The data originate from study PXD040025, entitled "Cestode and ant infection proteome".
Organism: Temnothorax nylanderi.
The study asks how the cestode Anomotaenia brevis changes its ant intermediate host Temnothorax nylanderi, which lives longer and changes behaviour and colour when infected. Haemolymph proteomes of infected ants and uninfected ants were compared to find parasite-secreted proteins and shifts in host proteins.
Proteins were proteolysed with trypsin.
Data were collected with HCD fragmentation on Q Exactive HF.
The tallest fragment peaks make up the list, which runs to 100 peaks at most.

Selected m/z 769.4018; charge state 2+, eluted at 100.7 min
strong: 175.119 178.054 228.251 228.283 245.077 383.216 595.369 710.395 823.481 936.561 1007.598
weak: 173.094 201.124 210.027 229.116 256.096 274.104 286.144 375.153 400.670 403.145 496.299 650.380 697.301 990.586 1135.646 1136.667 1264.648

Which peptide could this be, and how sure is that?
* GTDEQAIIDVLAHR, firm

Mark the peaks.
175.12 (y1), 383.22 (y3), 496.30 (y4), 595.37 (y5), 710.40 (y6), 823.48 (y7), 936.56 (y8), 1007.60 (y9), 274.10 (b3), 403.15 (b4), 256.10 (b3-H2O), 375.15 (a4), 201.12 (internal ID-CO), 229.12 (internal ID), 245.08 (internal DE)

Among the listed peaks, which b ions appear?
b3 and b4.

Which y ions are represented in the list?
y1, y3, y4, y5, y6, y7, y8 and y9.

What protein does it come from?
Annexin (LOC112459048, A0A6J1QDB3, Temnothorax curvispinosus), residues 38 to 51 (not unique: other genes encoding it, 1).